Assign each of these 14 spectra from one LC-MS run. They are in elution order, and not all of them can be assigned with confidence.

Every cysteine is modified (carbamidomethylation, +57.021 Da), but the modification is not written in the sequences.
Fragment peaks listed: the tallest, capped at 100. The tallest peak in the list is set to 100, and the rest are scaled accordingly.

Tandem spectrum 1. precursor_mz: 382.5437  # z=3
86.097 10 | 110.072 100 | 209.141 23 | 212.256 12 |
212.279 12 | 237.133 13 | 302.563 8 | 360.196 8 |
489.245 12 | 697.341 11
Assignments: y3 +QGR 360.196; y4 +E 489.245; y6 +AH 697.341; b2 +HV 237.133; a2 209.141; immonium L/I 86.097; immonium H 110.072
Call: HVVLAHEQGR
Estimated confidence: uncertain
Next best: HVVIAHEQGR (uncertain)

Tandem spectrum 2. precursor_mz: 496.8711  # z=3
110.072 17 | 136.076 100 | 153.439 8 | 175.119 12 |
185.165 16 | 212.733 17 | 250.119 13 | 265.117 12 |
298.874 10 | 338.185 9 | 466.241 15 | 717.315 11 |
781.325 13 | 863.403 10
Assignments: y1 +R 175.119; y2 +Y 338.185; y3 +Q 466.241; y6-NH3 781.325; y7-CH4SO 863.403; a2 250.119; immonium H 110.072; immonium Y 136.076
Call: NYM[Oxidation]HEGQM[Oxidation]QYR
Estimated confidence: probable
Modified residues: oxidation on M3 and oxidation on M8
Calculated monoisotopic mass: 1487.5922 Da
Error: -0.5 ppm
Share of listed intensity explained: 72%
Cleavages seen: 3 of 10
Residues whose order the peaks leave open: N1-M8

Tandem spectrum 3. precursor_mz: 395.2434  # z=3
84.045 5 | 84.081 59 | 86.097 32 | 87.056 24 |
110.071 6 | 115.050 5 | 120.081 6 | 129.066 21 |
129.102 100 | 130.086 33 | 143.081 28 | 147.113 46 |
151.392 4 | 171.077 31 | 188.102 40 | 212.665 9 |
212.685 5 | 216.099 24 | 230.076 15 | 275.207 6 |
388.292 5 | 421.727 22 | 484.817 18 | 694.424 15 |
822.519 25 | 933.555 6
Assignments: y1 +K 147.113; y2 +K 275.207; y3 +L 388.292; y8 2+ 484.817; b2 +NT 216.099; y1-H2O 129.102; y1-NH3 130.086; a1 87.056; a2 188.102; int PDRLVL 694.424; immonium K-NH3 84.081; immonium L/I 86.097
Call: NTPDRLVLKK
Estimated confidence: probable
Modified residues: none
Calculated monoisotopic mass: 1182.7085 Da
Error: -0.1 ppm
Share of listed intensity explained: 68%
Cleavages seen: 4 of 9
Residues whose order the peaks leave open: N1-T2, P3-V7

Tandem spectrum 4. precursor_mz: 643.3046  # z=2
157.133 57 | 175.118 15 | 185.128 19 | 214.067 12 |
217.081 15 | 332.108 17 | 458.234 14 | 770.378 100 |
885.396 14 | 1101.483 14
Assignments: y1 +R 175.118; y4 +PAD 458.234; y7 +PNT 770.378; y8 +D 885.396; y10 +SE 1101.483; b2 +AL 185.128; a2 157.133; int SE 217.081; int SED 332.108
Call: ALSEDPNTPADR
Estimated confidence: probable
Modified residues: none
Calculated monoisotopic mass: 1284.5946 Da
Error: +0.0 ppm
Share of listed intensity explained: 96%
Cleavages seen: 5 of 11
Residues whose order the peaks leave open: A1-L2, S3-E4, P6-T8, P9-D11

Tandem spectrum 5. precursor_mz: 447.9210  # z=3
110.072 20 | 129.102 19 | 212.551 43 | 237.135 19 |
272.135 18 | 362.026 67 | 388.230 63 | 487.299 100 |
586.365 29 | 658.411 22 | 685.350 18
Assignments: y3 +VNR 388.230; y4 +V 487.299; y5 +V 586.365; b7 685.350; y2-NH3 272.135
Call: STGKPDVAVVVNR
Estimated confidence: probable
Modified residues: none
Calculated monoisotopic mass: 1340.7412 Da
Error: -0.0 ppm
Share of listed intensity explained: 55%
Cleavages seen: 4 of 12
Residues whose order the peaks leave open: S1-V7, V11-R13

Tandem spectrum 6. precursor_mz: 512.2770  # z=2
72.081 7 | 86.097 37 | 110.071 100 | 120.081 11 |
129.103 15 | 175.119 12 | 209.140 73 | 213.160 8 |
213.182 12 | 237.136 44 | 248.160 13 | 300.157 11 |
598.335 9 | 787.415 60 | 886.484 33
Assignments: y1 +R 175.119; y7 787.415; y8 +V 886.484; b2 +HV 237.136; a2 209.140; immonium V 72.081; immonium L/I 86.097; immonium H 110.071
Call: HVNGAWLAR
Estimated confidence: probable
Modified residues: none
Calculated monoisotopic mass: 1022.5410 Da
Error: -1.5 ppm
Share of listed intensity explained: 82%
Cleavages seen: 3 of 8
Residues whose order the peaks leave open: N3-A8

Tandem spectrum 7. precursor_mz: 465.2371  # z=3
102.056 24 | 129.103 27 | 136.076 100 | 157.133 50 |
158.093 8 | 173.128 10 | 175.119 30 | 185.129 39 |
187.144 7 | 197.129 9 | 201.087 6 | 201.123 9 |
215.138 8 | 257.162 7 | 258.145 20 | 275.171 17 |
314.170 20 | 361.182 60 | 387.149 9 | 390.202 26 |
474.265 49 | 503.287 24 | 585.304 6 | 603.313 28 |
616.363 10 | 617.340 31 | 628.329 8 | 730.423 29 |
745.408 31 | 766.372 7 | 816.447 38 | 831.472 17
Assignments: y1 +R 175.119; y3 +GE 361.182; y4 +I 474.265; y5 +E 603.313; y6 +Y 766.372; b6 628.329; y1-NH3 158.093; y5-H2O 585.304; int ADEA 387.149; immonium E 102.056; immonium Y 136.076
Call: LKADEAYEIGER
Estimated confidence: probable
Modified residues: none
Calculated monoisotopic mass: 1392.6885 Da
Error: +0.7 ppm
Share of listed intensity explained: 43%
Cleavages seen: 5 of 11
Residues whose order the peaks leave open: L1-A6, G10-E11

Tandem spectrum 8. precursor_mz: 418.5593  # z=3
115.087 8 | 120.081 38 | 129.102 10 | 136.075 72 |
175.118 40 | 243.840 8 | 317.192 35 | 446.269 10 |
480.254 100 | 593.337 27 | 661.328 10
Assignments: y1 +R 175.118; y3 +AA 317.192; y4 +Y 480.254; y5 +L 593.337; b7 661.328; immonium F 120.081; immonium Y 136.075
Call: FKAAGDALYAAR
Estimated confidence: probable
Modified residues: none
Calculated monoisotopic mass: 1252.6564 Da
Error: -0.3 ppm
Share of listed intensity explained: 90%
Cleavages seen: 4 of 11
Residues whose order the peaks leave open: F1-A7

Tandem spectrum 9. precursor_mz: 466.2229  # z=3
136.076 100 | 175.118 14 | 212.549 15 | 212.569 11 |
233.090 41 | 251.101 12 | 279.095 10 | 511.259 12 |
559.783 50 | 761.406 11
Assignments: y1 +R 175.118; y8 2+ 511.259; y9 2+ +P 559.783; b2 +YD 279.095; a2 251.101; immonium Y 136.076
Call: YDPERMELSTR
Estimated confidence: probable
Modified residues: none
Calculated monoisotopic mass: 1395.6453 Da
Error: +1.1 ppm
Share of listed intensity explained: 71%
Cleavages seen: 3 of 10
Residues whose order the peaks leave open: Y1-D2, E4-T10

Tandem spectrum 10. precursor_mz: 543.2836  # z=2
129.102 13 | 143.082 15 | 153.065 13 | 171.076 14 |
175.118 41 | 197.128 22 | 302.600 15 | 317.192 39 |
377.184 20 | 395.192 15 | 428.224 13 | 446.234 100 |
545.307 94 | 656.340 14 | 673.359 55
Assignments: y1 +R 175.118; y3 +AA 317.192; y4 +E 446.234; y5 +V 545.307; y6 +Q 673.359; y4-H2O 428.224; y6-NH3 656.340; b4-H2O 395.192; a2 197.128; int AA 143.082
Call: [Gln->pyro-Glu]-QLSTQVEAAR
Estimated confidence: secure
Modified residues: cyclisation to pyroglutamate on the N-terminus
Calculated monoisotopic mass: 1084.5513 Da
Error: +1.3 ppm
Share of listed intensity explained: 85%
Cleavages seen: 5 of 9
Residues whose order the peaks leave open: Q1-T4

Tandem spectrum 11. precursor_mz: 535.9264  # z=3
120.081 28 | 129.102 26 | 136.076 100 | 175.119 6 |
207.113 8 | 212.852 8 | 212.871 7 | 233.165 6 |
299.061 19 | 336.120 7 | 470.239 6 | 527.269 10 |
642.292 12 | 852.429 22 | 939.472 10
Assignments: y1 +R 175.119; y4 +HTN 527.269; y5 +D 642.292; y7 +PI 852.429; y8 +S 939.472; y8 2+ 470.239; b3 +GDY 336.120; immonium F 120.081; immonium Y 136.076
Call: GDYAFLSPIDHTNR
Estimated confidence: probable
Modified residues: none
Calculated monoisotopic mass: 1604.7583 Da
Error: -0.6 ppm
Share of listed intensity explained: 73%
Cleavages seen: 6 of 13
Residues whose order the peaks leave open: G1-Y3, A4-L6, P8-I9, H11-N13

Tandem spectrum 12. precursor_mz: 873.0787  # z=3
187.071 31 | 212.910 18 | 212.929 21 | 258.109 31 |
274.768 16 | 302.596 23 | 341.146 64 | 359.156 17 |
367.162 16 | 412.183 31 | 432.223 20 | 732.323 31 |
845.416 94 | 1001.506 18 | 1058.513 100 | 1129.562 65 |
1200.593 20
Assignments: y3 +QER 432.223; y6 +NAD 732.323; y7 +I 845.416; y9 +GV 1001.506; y10 +G 1058.513; y11 +A 1129.562; y12 +A 1200.593; b2 +DA 187.071; b3 +A 258.109; b4 +T 359.156; b4-H2O 341.146; b5-H2O 412.183
Call: DAATAPGSYGVYTYAAGGVINADQER
Estimated confidence: probable
Modified residues: none
Calculated monoisotopic mass: 2616.2092 Da
Error: +1.9 ppm
Share of listed intensity explained: 85%
Cleavages seen: 10 of 25
Residues whose order the peaks leave open: D1-A2, A5-Y14, G18-V19, N21-D23, Q24-R26

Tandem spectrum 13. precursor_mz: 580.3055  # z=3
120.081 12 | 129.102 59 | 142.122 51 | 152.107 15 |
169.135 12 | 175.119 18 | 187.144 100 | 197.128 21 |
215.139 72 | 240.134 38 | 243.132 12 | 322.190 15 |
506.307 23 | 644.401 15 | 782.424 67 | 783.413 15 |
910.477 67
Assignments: y1 +R 175.119; y2 +F 322.190; y4 +AL 506.307; y6 +FE 782.424; y7 +Q 910.477; b2 +LT 215.139; b2-H2O 197.128; a2 187.144; int IE 243.132; immonium F 120.081
Call: LTIEDEKQFEALFR
Estimated confidence: probable
Modified residues: none
Calculated monoisotopic mass: 1737.8938 Da
Error: +0.5 ppm
Share of listed intensity explained: 67%
Cleavages seen: 6 of 13
Residues whose order the peaks leave open: L1-T2, I3-K7, F9-E10, A11-L12

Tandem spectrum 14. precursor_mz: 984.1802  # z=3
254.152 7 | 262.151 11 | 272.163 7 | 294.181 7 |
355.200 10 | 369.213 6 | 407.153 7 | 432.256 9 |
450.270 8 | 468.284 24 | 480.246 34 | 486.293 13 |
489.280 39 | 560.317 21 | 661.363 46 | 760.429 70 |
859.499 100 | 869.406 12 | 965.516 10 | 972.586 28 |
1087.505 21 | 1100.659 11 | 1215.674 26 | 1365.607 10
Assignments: y2 +SR 262.151; y4 +AV 432.256; y5 +G 489.280; y6 +A 560.317; y7 +T 661.363; y8 +V 760.429; y9 +V 859.499; y10 +I 972.586; y11 +Q 1100.659; y12 +D 1215.674; b3 +VAT 272.163; b5 +IT 486.293; b3-H2O 254.152; b5-H2O 468.284; int PPV 294.181; int PPVGE 480.246
Call: VATITPPVGEPYEFAYDQIVVTAGAVSR
Estimated confidence: probable
Modified residues: none
Calculated monoisotopic mass: 2949.5124 Da
Error: +2.2 ppm
Share of listed intensity explained: 84%
Cleavages seen: 12 of 27
Residues whose order the peaks leave open: V1-T3, I4-T5, P6-Y16, A25-V26, S27-R28

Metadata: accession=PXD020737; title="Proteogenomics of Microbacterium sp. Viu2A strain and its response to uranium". Organism: Microbacterium sp. The sample: strain: Viu2A. Peptides were produced with trypsin as the protease. Instrument used: Q Exactive HF.